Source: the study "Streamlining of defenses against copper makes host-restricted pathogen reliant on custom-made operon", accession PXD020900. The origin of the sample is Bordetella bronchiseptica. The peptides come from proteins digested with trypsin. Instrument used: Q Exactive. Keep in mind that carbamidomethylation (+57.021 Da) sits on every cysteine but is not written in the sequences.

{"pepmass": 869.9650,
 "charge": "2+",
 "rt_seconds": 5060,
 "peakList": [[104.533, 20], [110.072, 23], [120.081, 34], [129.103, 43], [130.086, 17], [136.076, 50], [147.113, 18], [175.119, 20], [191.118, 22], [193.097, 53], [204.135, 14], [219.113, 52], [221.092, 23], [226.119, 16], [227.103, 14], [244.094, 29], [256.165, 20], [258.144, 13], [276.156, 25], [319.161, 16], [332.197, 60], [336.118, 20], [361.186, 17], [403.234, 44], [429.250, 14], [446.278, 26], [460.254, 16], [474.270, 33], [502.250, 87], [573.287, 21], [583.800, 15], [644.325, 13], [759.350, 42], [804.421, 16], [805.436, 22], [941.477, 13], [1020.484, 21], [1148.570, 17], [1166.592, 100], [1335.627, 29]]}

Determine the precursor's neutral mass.
Applying (m/z − 1.00728) × 2 yields 1737.915 Da.

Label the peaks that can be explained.
y10	1166.592
b3	332.197
b2	219.113
b4	403.234
y1-H2O	129.103
immonium F	120.081
b5	474.270
a5	446.278
immonium H	110.072
a2	191.118
internal LAA	256.165
y1	147.113
y1-NH3	130.086
internal PQ	226.119
y7	804.421
y10(2+)	583.800
y4-H2O	429.250
y8	941.477

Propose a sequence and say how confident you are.
1. AFLAAVPQHTQQTQAK | 0.99

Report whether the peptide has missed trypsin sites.
No site was missed.

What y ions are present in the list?
y1, y7, y8 and y10.

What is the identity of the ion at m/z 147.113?
m/z 147.113: y1, the last residue (K), charge 1+.